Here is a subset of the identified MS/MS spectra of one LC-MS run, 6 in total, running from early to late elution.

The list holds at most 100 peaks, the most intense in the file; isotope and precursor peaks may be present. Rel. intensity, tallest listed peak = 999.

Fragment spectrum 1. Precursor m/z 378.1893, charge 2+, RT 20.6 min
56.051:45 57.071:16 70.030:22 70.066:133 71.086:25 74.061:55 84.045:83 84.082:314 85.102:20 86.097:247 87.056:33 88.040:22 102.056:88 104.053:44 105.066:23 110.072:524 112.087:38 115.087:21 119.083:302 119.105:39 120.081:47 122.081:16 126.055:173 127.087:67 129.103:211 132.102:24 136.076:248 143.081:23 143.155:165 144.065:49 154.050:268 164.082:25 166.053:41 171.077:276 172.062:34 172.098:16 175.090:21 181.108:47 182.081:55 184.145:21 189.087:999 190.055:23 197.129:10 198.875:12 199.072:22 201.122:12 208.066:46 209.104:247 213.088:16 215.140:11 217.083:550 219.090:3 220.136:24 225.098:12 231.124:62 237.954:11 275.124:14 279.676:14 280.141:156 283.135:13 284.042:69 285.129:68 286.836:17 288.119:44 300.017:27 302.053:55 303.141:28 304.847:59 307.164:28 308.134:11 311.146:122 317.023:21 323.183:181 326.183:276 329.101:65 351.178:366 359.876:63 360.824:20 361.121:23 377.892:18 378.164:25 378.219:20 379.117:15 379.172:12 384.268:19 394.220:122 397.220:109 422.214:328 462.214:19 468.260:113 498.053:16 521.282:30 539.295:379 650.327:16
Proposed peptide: SEAAAHAV
Estimated confidence: strong, 85%
Alternative assignments: other - very weak, 15%
Chemical formula: C31H50N10O12; Theoretical neutral mass: 754.3610 Da; Explained intensity: 42%; Neutral mass: 754.364 Da
Peak labels: [(84.045, "immonium E-H2O"), (102.056, "immonium E"), (110.072, "immonium H"), (189.087, "a2"), (199.072, "b2-H2O"), (217.083, "b2"), (275.124, "b6-H2O²⁺"), (280.141, "int AAH"), (288.119, "b3"), (326.183, "y3"), (351.178, "int AAAH"), (397.220, "y4"), (468.260, "y5"), (539.295, "y6"), (650.327, "y7-H2O")]

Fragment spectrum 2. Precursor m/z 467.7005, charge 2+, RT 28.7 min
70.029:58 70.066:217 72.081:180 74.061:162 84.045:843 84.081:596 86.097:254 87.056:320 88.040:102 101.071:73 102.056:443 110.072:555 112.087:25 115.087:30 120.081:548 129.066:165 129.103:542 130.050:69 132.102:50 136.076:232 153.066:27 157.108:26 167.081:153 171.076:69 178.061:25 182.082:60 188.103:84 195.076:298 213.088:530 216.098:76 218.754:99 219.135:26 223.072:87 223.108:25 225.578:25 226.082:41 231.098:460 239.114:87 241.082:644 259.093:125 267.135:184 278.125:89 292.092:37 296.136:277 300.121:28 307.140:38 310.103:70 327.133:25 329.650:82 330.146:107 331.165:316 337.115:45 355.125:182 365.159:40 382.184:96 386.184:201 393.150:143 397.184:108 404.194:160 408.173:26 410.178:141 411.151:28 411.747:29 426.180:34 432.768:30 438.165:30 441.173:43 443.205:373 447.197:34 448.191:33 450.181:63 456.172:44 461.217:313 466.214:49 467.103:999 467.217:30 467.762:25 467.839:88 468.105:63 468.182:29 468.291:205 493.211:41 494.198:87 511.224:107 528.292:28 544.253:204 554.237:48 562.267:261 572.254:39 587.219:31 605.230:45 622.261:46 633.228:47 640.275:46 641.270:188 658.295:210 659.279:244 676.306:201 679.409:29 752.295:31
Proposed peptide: EENTGHTF
Estimated confidence: strong, 95%
Chemical formula: C39H55N11O16; Theoretical neutral mass: 933.3828 Da; Explained intensity: 49%; Neutral mass: 933.386 Da
Peak labels: [(74.061, "immonium T"), (84.045, "immonium E-H2O"), (87.056, "immonium N"), (102.056, "a1"), (110.072, "immonium H"), (120.081, "immonium F"), (231.098, "a2"), (241.082, "b2-H2O"), (259.093, "b2"), (267.135, "y2"), (278.125, "int TGH-H2O"), (296.136, "int TGH"), (329.650, "y6-H2O²⁺"), (330.146, "y6-NH3²⁺"), (355.125, "b3-H2O"), (386.184, "y3-H2O"), (397.184, "int TGHT"), (404.194, "y3"), (410.178, "int NTGH"), (443.205, "y4-H2O"), (456.172, "b4-H2O"), (461.217, "y4"), (544.253, "y5-H2O"), (562.267, "y5"), (658.295, "y6-H2O"), (659.279, "y6-NH3"), (676.306, "y6")]

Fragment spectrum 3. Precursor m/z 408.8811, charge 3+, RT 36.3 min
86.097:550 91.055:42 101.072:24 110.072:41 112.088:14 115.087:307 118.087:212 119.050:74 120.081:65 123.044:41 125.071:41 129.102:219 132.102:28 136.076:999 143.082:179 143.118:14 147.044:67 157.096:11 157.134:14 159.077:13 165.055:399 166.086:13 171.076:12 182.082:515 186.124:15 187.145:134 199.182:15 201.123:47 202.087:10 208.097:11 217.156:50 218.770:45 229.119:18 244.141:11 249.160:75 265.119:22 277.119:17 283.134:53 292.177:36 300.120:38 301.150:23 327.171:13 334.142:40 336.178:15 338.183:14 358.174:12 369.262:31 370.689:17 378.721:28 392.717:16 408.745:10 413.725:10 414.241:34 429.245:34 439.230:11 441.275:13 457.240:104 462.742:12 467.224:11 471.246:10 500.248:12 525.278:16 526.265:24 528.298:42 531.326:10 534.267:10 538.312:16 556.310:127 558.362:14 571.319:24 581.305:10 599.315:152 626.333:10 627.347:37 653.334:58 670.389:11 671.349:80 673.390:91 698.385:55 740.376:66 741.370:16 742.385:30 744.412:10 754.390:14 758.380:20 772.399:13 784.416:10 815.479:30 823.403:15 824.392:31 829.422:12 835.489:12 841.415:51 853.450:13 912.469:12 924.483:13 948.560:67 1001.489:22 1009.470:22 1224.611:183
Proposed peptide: RSKPSDLASTY
Estimated confidence: strong, 95%
Chemical formula: C52H85N15O19; Theoretical neutral mass: 1223.6146 Da; Explained intensity: 37%; Neutral mass: 1223.621 Da
Peak labels: [(86.097, "immonium L/I"), (112.088, "immonium R-NH3"), (136.076, "immonium Y"), (182.082, "y1"), (244.141, "b2"), (265.119, "y2-H2O"), (300.120, "int PSD"), (327.171, "b6-H2O²⁺"), (336.178, "b6²⁺"), (392.717, "b7²⁺"), (538.312, "b5-H2O"), (653.334, "b6-H2O"), (671.349, "b6")]
Likely also present: AADGKGVVV [z=2] - y1 118.087, b2 143.082, y2 217.156, b6 500.248, y6 558.362, b7 599.315, y7 673.390, b8 698.385

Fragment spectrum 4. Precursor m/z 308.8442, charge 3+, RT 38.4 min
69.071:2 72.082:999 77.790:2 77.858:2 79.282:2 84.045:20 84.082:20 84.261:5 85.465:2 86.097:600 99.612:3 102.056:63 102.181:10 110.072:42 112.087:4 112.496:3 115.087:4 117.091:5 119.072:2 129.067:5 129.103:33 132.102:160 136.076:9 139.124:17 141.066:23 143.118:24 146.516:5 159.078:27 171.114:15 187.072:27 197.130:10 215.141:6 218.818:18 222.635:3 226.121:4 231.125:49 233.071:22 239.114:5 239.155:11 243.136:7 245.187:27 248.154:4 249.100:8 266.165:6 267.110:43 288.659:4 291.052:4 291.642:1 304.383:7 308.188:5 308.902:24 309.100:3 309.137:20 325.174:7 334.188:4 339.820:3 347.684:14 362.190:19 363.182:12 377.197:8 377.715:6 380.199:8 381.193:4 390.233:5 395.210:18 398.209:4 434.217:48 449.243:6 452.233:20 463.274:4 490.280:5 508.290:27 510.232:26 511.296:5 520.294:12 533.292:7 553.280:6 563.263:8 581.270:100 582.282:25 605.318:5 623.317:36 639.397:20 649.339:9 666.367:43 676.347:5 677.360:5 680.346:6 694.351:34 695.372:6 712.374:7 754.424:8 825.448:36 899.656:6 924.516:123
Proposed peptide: VASHTPSLL
Estimated confidence: strong, 85%
Alternative assignments: HEKVEAVL - very weak, 5%
Chemical formula: C41H69N11O13; Theoretical neutral mass: 923.5076 Da; Explained intensity: 67%; Neutral mass: 923.511 Da
Peak labels for the leading candidate: [(72.082, "immonium V"), (86.097, "immonium L/I"), (110.072, "immonium H"), (132.102, "y1"), (141.066, "int AS-H2O"), (143.118, "a2"), (159.078, "int AS"), (171.114, "b2"), (239.114, "int HT"), (245.187, "y2"), (334.188, "y6²⁺"), (377.197, "b4-H2O"), (377.715, "y7²⁺"), (395.210, "b4"), (680.346, "b7"), (754.424, "y7"), (825.448, "y8"), (924.516, "parent")]

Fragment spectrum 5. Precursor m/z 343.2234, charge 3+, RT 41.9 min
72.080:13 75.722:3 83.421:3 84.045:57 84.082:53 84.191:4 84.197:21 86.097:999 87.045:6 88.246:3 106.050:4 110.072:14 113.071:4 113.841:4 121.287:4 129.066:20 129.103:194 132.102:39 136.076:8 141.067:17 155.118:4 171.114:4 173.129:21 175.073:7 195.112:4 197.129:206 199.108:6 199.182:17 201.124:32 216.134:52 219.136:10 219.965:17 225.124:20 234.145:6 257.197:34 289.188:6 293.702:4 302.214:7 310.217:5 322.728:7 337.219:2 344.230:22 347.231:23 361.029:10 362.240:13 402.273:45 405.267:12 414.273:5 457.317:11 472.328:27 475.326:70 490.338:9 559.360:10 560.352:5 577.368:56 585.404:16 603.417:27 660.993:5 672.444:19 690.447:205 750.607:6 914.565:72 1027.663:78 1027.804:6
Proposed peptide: [Gln->pyro-Glu]-QLISKKKSL
Estimated confidence: very strong, 99%
Chemical formula: C47H86N12O13; Theoretical neutral mass: 1026.6437 Da; Explained intensity: 74%; Neutral mass: 1026.648 Da
Peak labels: [(84.045, "a1"), (84.082, "immonium K-NH3"), (86.097, "immonium L/I"), (132.102, "y1"), (197.129, "a2"), (201.124, "y2-H2O"), (216.134, "int SK"), (219.136, "y2"), (225.124, "b2"), (257.197, "int KK"), (293.702, "y5-NH3²⁺"), (302.214, "y5²⁺"), (310.217, "a3"), (337.219, "parent-H2O³⁺"), (344.230, "int SKK"), (347.231, "y3"), (402.273, "y7²⁺"), (405.267, "b7²⁺"), (457.317, "y4-H2O"), (472.328, "int SKKK"), (475.326, "y4"), (585.404, "y5-H2O"), (603.417, "y5"), (672.444, "y6-H2O"), (690.447, "y6")]

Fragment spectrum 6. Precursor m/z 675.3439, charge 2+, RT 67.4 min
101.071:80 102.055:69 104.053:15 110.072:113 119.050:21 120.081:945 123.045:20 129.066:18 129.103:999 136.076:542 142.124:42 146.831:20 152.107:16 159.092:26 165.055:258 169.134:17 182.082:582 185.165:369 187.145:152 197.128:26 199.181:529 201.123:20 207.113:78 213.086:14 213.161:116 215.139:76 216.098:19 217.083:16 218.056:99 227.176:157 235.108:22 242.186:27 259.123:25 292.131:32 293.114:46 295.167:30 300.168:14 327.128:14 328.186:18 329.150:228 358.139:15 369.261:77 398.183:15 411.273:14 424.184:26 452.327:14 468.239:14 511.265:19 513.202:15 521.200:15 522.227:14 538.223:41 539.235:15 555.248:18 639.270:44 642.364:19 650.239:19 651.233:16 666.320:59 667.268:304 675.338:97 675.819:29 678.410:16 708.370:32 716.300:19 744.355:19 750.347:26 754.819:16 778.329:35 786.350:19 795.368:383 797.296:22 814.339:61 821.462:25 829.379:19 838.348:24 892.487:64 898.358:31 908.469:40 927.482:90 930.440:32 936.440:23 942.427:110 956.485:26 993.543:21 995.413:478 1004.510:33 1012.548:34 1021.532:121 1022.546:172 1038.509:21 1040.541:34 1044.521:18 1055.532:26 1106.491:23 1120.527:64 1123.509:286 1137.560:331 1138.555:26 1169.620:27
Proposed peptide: LIKPPDNNEFY
Estimated confidence: strong, 90%
Chemical formula: C63H92N14O19; Theoretical neutral mass: 1348.6663 Da; Explained intensity: 48%; Neutral mass: 1348.673 Da
Peak labels: [(102.055, "immonium E"), (120.081, "immonium F"), (136.076, "immonium Y"), (182.082, "y1"), (199.181, "a2"), (213.086, "int PD"), (227.176, "b2"), (242.186, "int IK"), (327.128, "int PDN"), (329.150, "y2"), (358.139, "int NNE"), (424.184, "int PPDN"), (452.327, "b4"), (511.265, "b9²⁺"), (538.223, "int PPDNN"), (667.268, "int PPDNNE"), (675.338, "parent²⁺"), (892.487, "b8"), (898.358, "y7"), (993.543, "a9"), (995.413, "y8"), (1004.510, "b9-NH3"), (1021.532, "b9"), (1106.491, "y9-NH3"), (1123.509, "y9")]

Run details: The biological material was derived from Homo sapiens. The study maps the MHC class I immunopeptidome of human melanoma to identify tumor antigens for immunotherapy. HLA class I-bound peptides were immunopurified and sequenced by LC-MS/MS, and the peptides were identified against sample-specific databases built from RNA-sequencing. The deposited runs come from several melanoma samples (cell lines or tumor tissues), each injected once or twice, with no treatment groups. The sample: extract: MHC class I immunoprecipitated peptides. A protease was not used on the sample before the peptides were measured. The spectra were recorded on orbitrap.